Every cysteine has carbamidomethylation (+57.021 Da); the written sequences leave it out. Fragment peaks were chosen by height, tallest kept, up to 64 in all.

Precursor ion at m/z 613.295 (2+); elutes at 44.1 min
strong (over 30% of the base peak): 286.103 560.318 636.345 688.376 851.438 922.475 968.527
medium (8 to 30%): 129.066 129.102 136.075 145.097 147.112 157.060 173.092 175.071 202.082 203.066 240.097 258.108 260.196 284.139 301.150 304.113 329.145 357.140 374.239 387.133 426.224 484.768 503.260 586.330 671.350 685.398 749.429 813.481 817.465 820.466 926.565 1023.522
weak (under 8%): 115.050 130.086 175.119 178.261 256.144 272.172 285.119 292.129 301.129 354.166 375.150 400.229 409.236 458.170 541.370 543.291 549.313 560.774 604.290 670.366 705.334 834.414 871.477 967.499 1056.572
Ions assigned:
ion	m/z
y1-18	129.102
y1-17	130.086
immonium Y	136.075
int TA-28	145.097
y1	147.112
int TA	173.092
a2	175.071
b2	203.066
y2	260.196
b3-18	286.103
int YQ	292.129
int WN	301.129
b3	304.113
b4-18	357.140
y3	374.239
b4	375.150
y6^2	426.224
y8-18^2	503.260
y4-17	543.291
y4	560.318
y9-18^2	560.774
precursor-18^2	604.290
y5-17	671.350
y5	688.376
y6-17	834.414
y6	851.438
y7	922.475
y8	1023.522
Best hit: SDTAYQWNLK
Reliability: 99%
PTMs: none
Elemental formula: C55H80N14O18
Explained intensity: 56%
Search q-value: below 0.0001
Order taken from the database: S1-D2
Apparently also in the isolation window: EQPWVSVQPR, 2+, precursor 613.32. Ions: y1 175.119, b2 258.108, y2 272.172, y3 400.229, y5 586.330, y6 685.398, y7 871.477, y8 968.527

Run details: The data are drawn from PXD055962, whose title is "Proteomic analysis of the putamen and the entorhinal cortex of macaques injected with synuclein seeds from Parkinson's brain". Digestion: trypsin. Instrument and fragmentation method: Orbitrap Fusion Lumos, HCD.